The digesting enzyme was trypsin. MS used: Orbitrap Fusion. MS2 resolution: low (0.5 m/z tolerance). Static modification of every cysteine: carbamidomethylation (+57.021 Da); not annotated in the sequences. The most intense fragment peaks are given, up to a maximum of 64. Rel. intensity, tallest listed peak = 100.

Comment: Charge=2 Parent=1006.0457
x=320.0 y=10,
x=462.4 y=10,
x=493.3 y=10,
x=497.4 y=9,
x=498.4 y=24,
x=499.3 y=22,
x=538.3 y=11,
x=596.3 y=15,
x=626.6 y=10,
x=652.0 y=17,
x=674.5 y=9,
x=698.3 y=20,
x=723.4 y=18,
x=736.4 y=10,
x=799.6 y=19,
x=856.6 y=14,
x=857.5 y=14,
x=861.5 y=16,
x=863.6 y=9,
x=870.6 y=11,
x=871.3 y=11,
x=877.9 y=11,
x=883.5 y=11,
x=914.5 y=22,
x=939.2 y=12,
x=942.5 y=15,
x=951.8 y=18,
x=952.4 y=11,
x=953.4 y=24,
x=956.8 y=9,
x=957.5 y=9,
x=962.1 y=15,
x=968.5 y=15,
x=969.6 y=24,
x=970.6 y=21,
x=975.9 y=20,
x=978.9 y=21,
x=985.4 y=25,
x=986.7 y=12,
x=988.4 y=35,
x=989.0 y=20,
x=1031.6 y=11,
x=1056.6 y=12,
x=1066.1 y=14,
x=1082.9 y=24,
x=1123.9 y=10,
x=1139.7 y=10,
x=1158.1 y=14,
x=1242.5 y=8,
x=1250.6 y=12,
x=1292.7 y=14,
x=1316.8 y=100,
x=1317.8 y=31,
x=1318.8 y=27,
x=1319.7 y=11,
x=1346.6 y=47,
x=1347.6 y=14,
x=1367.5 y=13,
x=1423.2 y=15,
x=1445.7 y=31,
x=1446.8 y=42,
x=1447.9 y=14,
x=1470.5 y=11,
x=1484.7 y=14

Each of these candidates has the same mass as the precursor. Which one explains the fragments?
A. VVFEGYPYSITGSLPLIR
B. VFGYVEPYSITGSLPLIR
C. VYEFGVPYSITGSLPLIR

B

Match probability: 99%
Matched peaks: y12 1316.8, y13 1445.7, y12 13C 1317.8, y9 969.6, y4 498.4, y6 698.3, y13(2+) 723.4, y8 856.6, y10 1056.6, a5 538.3, y17(2+) 956.8